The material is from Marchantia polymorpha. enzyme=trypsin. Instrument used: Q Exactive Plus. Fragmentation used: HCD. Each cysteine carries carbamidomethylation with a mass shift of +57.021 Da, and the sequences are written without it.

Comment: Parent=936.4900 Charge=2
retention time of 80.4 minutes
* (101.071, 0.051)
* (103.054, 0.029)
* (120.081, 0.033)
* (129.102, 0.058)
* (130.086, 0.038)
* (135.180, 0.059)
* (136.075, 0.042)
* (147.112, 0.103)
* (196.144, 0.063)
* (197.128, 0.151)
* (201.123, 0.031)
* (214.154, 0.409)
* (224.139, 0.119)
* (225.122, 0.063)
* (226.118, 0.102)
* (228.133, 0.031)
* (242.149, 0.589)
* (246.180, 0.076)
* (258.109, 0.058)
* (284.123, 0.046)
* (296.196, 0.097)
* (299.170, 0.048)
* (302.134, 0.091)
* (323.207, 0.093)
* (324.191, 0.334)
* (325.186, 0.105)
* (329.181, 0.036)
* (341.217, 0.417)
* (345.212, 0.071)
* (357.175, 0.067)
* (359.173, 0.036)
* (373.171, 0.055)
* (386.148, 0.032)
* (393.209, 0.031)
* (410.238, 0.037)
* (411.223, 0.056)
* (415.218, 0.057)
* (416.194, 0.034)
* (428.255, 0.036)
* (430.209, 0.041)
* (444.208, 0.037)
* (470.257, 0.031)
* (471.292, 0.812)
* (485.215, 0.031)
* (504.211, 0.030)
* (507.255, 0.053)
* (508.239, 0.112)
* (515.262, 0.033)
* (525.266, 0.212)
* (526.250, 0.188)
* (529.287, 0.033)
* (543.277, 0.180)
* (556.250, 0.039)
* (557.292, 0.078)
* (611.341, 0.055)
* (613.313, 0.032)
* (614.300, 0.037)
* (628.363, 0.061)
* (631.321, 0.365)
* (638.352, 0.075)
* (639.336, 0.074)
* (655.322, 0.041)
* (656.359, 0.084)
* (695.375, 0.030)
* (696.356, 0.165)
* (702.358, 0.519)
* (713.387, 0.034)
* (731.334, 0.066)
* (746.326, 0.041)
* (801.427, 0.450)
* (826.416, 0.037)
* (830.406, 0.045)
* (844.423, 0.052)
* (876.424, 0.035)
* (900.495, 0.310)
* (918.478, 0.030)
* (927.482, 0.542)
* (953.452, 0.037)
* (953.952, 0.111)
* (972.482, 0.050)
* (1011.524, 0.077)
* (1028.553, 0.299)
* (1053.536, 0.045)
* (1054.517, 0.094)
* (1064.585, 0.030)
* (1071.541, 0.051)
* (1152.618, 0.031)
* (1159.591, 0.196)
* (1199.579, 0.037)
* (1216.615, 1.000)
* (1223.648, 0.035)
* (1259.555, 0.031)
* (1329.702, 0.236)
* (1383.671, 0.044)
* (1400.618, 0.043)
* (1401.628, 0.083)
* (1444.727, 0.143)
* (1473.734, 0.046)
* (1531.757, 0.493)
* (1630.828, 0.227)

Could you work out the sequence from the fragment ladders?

Precursor at m/z 936.4900 and 2+, hence neutral mass 1870.965 Da.

y ladder as read from the C-terminus, with water plus a proton (19.018) as the base:
y1 147.112: +128.094 = K
y2 246.180: +99.068 = V
y4 471.292: +225.112 = a gap, perhaps P + Q
y5 631.321: +160.029 = C(+57.02)
y6 702.358: +71.037 = A
y7 801.427: +99.069 = V
y8 900.495: +99.068 = V
y9 1028.553: +128.058 = Q
y10 1159.591: +131.038 = M
y11 1216.615: +57.024 = G
y12 1329.702: +113.087 = L/I
y13 1444.727: +115.025 = D
y14 1531.757: +87.030 = S
y15 1630.828: +99.071 = V
Remainder from the last y ion to MH+: 241.14 = a gap, perhaps L/I + Q

b series from the N-terminal end, starting value H+ (1.007):
b2 242.149: +241.142 = a gap, perhaps L/I + Q
b3 341.217: +99.068 = V
b5 543.277: +202.060 = a gap, perhaps A + M, or D + S
b6 656.359: +113.082 = L/I
b7 713.387: +57.028 = G
b8 844.423: +131.036 = M
b9 972.482: +128.059 = Q
b10 1071.541: +99.059 = V

The steps fix <gap 241.142>VSDLGMQVVAC<gap 225.112>VK, where a mass stands for residues that they leave open. Mass does not tell L from I, so L stands for either.

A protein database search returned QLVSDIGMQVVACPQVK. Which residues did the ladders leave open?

QL accounts for the 241.142 gap (calc. 241.143).
PQ accounts for the 225.112 gap (calc. 225.111).
Whole peptide: calculated 1870.964 Da, measured 1870.965.

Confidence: 0.99
Ion assignments: 1216.615 = y11, 471.292 = y4, 242.149 = b2, 927.482 = precursor-H2O++, 702.358 = y6, 1531.757 = y14, 801.427 = y7, 341.217 = b3, 214.154 = a2, 631.321 = y5, 324.191 = b3-NH3, 900.495 = y8, 1028.553 = y9, 1329.702 = y12, 1630.828 = y15, 525.266 = b5-H2O, 1159.591 = y10, 526.250 = b5-NH3, 543.277 = b5, 696.356 = b7-NH3, 1444.727 = y13, 224.139 = b2-H2O, 325.186 = int PQV, 147.112 = y1, 226.118 = int PQ, 1054.517 = b10-NH3, 323.207 = b3-H2O, 302.134 = int VSD, 656.359 = b6, 1011.524 = y9-NH3, 246.180 = y2, 638.352 = b6-H2O, 639.336 = b6-NH3, 225.122 = b2-NH3, 628.363 = a6, 129.102 = y1-H2O, 415.218 = int LVSD, 411.223 = b4-NH3, 373.171 = int SDIG, 844.423 = b8, 101.071 = a1, 1071.541 = b10, 972.482 = b9, 284.123 = int VSD-H2O, 1053.536 = b10-H2O, 1383.671 = b13-H2O, 430.209 = int IGMQ, 130.086 = y1-NH3, 410.238 = b4-H2O, 614.300 = y5-NH3, 1199.579 = y11-NH3, 826.416 = b8-H2O, 359.173 = int MQV, 1223.648 = b12-H2O, 416.194 = int GMQV, 713.387 = b7, 386.148 = int CPQ, 485.215 = int CPQV, 228.133 = int QV, 695.375 = b7-H2O